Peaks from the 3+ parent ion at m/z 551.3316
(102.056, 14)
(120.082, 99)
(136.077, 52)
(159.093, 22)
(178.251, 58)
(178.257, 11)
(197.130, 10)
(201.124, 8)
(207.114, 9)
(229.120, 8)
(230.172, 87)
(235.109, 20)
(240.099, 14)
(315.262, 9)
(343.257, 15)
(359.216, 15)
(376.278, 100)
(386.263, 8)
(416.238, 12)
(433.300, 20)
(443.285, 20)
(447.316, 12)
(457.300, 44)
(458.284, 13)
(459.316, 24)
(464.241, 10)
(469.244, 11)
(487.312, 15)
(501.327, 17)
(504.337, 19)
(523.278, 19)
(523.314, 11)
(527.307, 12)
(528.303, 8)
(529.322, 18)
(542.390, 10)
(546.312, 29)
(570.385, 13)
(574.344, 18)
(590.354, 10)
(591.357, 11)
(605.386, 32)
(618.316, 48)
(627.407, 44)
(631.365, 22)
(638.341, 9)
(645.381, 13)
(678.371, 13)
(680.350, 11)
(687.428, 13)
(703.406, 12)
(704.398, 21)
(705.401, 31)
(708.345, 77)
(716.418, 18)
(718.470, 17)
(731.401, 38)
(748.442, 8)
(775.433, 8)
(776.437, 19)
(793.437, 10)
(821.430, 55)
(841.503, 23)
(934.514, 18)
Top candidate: [TMT6plex]-DFSEILLTQK[TMT6plex]
Est. probability: 99%
Chemical formula: C70[13C]8H128N14[15N]2O22; Calculated monoisotopic mass: 1650.9598 Da; Error: +8.0 ppm; Protein's organism: Desulfitobacterium hafniense
Identified fragments: 102.056 is imm E; 120.082 is imm F; 230.172 is whole tag; 376.278 is y1; 487.312 is y2-17; 504.337 is y2; 605.386 is y3; 680.350 is a4; 708.345 is b4; 718.470 is y4; 793.437 is a5; 821.430 is b5; 934.514 is b6

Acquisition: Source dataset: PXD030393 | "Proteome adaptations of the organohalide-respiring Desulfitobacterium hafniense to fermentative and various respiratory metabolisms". The biological material was derived from Desulfitobacterium hafniense DCB-2. Experimental condition: strain: DCB-2; material: cells; extract: OFF-Gel peptide fraction; fraction: 01. The peptides result from digestion with trypsin. Peptides were fragmented with HCD and the spectra were recorded on Orbitrap Fusion Lumos.